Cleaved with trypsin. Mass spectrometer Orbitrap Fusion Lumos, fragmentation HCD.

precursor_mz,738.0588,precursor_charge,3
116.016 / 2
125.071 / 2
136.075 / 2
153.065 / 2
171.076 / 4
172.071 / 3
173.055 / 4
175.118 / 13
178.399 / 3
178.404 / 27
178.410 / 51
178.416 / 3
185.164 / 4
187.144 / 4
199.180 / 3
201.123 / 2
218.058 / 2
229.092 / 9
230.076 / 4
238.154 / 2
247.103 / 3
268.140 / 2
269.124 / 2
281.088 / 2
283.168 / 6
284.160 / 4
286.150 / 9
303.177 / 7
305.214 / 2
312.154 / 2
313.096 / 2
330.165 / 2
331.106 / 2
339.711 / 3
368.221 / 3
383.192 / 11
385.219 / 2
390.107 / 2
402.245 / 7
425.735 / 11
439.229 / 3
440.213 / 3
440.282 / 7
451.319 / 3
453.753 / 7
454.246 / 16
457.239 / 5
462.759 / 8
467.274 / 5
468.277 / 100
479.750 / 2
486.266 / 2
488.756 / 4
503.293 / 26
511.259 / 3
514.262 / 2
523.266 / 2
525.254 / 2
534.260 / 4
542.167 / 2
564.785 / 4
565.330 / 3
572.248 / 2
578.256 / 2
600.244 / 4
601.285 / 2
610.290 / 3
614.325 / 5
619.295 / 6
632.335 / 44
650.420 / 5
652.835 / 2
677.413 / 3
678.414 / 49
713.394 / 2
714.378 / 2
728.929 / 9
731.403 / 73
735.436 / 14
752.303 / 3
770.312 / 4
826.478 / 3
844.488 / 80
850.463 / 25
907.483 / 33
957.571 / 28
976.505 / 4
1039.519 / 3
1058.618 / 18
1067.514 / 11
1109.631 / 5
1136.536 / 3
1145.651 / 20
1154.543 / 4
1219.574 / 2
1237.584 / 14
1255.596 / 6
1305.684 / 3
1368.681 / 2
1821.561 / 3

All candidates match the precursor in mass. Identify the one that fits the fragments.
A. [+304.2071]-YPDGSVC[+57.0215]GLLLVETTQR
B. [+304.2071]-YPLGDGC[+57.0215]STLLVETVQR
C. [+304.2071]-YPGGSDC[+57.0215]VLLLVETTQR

Option B, [+304.2071]-YPLGDGC[+57.0215]STLLVETVQR. Matches (b and y ions) = 4 for A, 21 for B and 4 for C.

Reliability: 99%
Assigned peaks: 175.12 is y1; 303.18 is y2; 402.25 is y3; 503.29 is y4; 632.34 is y5; 731.40 is y6; 844.49 is y7; 957.57 is y8; 1058.62 is y9; 1145.65 is y10; 1305.68 is y11; 468.28 is b1; 565.33 is b2; 678.41 is b3; 735.44 is b4; 850.46 is b5; 907.48 is b6; 1067.51 is b7; 1154.54 is b8; 1255.60 is b9; 1368.68 is b10; 286.15 is y2-NH3; 385.22 is y3-NH3; 486.27 is y4-NH3; 614.33 is y5-H2O; 713.39 is y6-H2O; 714.38 is y6-NH3; 826.48 is y7-H2O; 1136.54 is b8-H2O; 1237.58 is b9-H2O; 440.28 is a1; 650.42 is a3; 1039.52 is a7; 173.06 is int GD; 201.12 is int TV; 218.06 is int GC[+57.0215]; 230.08 is int GDG; 312.15 is int VET-H2O; 330.17 is int VET; 383.19 is int PLGD; 390.11 is int GDGC[+57.0215]; 440.21 is int PLGDG; 600.24 is int PLGDGC[+57.0215]; 136.08 is Imm-Y; 305.21 is intact tag